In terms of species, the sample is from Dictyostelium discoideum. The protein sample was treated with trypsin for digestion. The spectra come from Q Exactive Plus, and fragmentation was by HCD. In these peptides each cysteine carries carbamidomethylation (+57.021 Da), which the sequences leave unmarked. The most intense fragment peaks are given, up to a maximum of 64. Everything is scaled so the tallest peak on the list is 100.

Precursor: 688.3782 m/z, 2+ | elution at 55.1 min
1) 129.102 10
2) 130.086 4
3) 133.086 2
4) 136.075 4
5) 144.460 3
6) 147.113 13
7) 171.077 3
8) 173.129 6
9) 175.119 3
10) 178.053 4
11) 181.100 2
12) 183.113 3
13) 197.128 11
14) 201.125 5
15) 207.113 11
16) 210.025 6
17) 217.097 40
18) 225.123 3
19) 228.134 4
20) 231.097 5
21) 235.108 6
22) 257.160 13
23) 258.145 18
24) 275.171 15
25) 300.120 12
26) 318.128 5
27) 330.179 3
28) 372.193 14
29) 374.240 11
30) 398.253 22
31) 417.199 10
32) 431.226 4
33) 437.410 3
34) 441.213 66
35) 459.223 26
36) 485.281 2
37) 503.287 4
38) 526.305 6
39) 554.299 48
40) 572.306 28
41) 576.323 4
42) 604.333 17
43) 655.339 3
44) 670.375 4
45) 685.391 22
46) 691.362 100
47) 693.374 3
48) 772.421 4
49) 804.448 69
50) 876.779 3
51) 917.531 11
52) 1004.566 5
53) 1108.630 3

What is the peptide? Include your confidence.
[Gln->pyro-Glu]-QIFSLISTEVQK, near certain, 99%

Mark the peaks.
129.102 [y1-H2O], 130.086 [y1-NH3], 147.113 [y1], 173.129 [internal SL-CO], 183.113 [internal SL-H2O], 197.128 [a2], 201.125 [internal SL], 207.113 [b2-H2O], 217.097 [internal FS-H2O], 225.123 [b2], 228.134 [internal VQ], 231.097 [internal TE], 235.108 [internal FS], 257.160 [y2-H2O], 258.145 [y2-NH3], 275.171 [y2], 300.120 [internal STE-H2O], 318.128 [internal STE], 372.193 [b3], 374.240 [y3], 417.199 [internal STEV], 431.226 [a4], 441.213 [b4-H2O], 459.223 [b4], 503.287 [y4], 554.299 [b5-H2O], 572.306 [b5], 576.323 [y10²⁺], 604.333 [y5], 685.391 [b6], 691.362 [y6], 772.421 [b7], 804.448 [y7], 917.531 [y8], 1004.566 [y9]

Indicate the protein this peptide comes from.
RCR-type E3 ubiquitin transferase (DDB_G0284853, Q54P29), residues 3447 to 3458.